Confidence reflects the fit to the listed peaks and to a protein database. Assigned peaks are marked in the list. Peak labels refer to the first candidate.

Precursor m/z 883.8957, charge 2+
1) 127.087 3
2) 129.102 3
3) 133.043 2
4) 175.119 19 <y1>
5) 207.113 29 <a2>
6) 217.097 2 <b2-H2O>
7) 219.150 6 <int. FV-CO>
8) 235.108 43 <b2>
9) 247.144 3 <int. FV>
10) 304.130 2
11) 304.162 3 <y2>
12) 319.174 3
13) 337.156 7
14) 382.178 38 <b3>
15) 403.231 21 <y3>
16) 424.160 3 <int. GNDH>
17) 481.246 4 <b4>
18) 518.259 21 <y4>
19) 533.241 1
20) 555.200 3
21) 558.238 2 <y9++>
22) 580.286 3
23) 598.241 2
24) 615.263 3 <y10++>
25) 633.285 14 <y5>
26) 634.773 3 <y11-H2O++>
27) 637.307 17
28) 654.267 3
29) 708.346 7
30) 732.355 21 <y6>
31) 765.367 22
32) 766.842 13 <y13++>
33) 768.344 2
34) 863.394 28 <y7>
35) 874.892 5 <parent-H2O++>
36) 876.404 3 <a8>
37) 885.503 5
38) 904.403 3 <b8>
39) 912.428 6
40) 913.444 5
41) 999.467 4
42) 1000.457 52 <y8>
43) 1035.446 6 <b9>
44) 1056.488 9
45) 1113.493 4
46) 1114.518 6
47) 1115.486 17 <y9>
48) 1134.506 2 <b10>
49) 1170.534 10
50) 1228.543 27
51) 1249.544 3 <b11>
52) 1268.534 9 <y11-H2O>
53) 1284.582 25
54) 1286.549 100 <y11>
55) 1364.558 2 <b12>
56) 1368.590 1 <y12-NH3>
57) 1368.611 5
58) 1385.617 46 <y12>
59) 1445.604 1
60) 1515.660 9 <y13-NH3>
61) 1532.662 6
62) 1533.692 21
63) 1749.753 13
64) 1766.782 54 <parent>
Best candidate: SFFVGNDHMVDDVER
Confidence: 0.99
Alternative assignments: none close
PTMs: none
Formula: C76H111N21O26S
Cleavages seen: 13 of 14
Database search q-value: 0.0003
Protein match: Fructose-1,6-bisphosphatase class 1 (fbp, A0A7H8UAK5)
Position in protein: 310-324
Organism: Enterobacter cloacae
Observed mass: 1765.777 Da

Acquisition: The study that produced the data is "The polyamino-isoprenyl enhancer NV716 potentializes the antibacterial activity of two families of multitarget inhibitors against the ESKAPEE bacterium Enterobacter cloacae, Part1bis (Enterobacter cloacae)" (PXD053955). The sample under study is from Enterobacter cloacae. Protein cleavage by trypsin. The measurements were made on Q Exactive Plus. Where isotope peaks gave a fragment's charge, it was converted to its singly charged m/z.